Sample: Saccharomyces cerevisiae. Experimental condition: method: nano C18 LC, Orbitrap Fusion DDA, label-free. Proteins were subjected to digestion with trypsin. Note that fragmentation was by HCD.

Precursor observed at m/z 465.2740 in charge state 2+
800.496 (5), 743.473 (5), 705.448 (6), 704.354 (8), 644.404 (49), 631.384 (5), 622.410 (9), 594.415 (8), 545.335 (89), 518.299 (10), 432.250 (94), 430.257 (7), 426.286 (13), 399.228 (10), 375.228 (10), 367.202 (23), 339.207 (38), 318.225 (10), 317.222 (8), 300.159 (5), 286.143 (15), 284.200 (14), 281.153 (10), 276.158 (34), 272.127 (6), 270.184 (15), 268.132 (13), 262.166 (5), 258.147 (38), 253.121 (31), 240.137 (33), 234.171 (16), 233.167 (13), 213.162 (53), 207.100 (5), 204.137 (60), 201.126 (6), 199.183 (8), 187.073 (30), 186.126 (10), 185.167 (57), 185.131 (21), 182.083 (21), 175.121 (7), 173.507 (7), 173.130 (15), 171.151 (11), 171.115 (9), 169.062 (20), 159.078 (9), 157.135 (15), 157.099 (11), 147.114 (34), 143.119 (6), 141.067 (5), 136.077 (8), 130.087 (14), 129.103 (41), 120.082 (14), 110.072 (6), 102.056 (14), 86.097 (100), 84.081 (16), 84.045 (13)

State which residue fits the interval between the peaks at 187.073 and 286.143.
A residue mass of 99.068, that of valine (V), matches the observed gap of 99.070.

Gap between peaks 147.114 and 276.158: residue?
That is a gap of 129.044, so it matches glutamate (E) (residue mass 129.043).

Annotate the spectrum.
147.114  y1 +K
276.158  y2 +E
375.228  y3 +V
432.250  y4 +G
545.335  y5 +L
644.404  y6 +V
743.473  y7 +V
800.496  y8 +G
187.073  b2 +EG
286.143  b3 +V
129.103  y1-H2O
130.087  y1-NH3
169.062  b2-H2O
268.132  b3-H2O
367.202  b4-H2O
102.056  a1
159.078  a2
258.147  a3
143.119  internal LG-CO
157.099  internal GV
171.115  internal LG
185.167  internal VL-CO
213.162  internal VL
270.184  internal VLG
399.228  internal LGVE
84.045  imm. E-H2O
84.081  imm. K-NH3
86.097  imm. L/I

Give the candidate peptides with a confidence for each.
EGVVLGVEK (very high)

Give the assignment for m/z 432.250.
m/z 432.250 is due to y4, that is, the last 4 residues (GVEK), charge 1+.

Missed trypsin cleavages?
No missed sites.

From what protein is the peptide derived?
Proteasome subunit alpha type-5 (PUP2, P32379), residues 44 to 52.

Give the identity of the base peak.
The identity of the m/z 86.097 peak is imm. L/I: the immonium ion of leucine or isoleucine.